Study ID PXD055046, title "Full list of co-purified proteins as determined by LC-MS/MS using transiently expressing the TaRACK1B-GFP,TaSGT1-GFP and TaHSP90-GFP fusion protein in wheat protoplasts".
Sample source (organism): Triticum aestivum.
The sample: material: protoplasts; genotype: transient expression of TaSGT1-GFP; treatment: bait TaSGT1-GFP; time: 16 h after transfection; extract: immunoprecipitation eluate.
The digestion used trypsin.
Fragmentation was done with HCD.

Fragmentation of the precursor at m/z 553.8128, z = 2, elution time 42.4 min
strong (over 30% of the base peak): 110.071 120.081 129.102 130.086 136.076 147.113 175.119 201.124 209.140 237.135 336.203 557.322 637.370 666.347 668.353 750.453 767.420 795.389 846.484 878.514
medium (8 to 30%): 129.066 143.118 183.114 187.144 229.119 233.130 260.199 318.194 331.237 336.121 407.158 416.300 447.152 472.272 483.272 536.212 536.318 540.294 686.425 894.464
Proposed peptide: VEQLTFLTR (very high)
PTMs: none; Monoisotopic mass: 1105.6132 Da; Backbone bonds with an ion: 5 of 8; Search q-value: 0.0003; Observed mass: 1105.611 Da
Assigned peaks: immonium F at 120.081; a2 at 201.124; y5 at 637.370; y7 at 878.514; y1 at 175.119; y6 at 750.453; b2 at 229.119; y4 at 536.318